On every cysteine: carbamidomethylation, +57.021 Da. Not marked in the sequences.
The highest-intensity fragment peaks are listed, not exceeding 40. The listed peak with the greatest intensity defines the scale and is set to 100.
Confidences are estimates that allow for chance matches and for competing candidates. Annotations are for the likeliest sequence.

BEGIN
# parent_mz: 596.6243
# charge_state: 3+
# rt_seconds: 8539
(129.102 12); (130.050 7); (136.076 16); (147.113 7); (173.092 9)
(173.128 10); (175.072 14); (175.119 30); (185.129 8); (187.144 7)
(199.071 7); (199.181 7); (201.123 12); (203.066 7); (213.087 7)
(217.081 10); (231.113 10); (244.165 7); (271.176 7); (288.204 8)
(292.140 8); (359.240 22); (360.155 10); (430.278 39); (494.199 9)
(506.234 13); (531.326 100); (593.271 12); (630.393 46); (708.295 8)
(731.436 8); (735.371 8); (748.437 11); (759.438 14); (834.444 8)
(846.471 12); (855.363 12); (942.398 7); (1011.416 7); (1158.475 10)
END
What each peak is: TA internal at 173.092; VT-CO internal at 173.128; a(2) at 175.072; y(1) at 175.119; AL internal at 185.129; SE-H2O internal at 199.071; VT internal at 201.123; b(2) at 203.066; SE internal at 217.081; y(2)-NH3 at 271.176; y(2) at 288.204; PGH internal at 292.140; y(3) at 359.240; y(4) at 430.278; b(5) at 494.199; PGHVD internal at 506.234; y(5) at 531.326; b(6) at 593.271; y(6) at 630.393; b(7) at 708.295; y(7) at 759.438; y(8) at 846.471; b(8) at 855.363; b(9) at 942.398; b(10)-H2O at 1011.416; b(11) at 1158.475
Top candidate: DSPGHVDFSSEVTAALR (confident)
Formula: C76H118N22O28
Calculated monoisotopic mass: 1786.8486 Da
Explained intensity: 78%
Source protein: Elongation factor 2 (EEF2, P13639)
Species: Homo sapiens
Measured neutral mass: 1786.851 Da
Order not shown by the fragments: D1-S2, P3-H5

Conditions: The material is from Homo sapiens. Experimental condition: material: colon mucosa biopsy (sigmoid); clinical group: ulcerative colitis (non-inflamed tissue); method: nanoLC C18, Q Exactive Plus, positive DDA, label-free. Peptide fragmentation: HCD.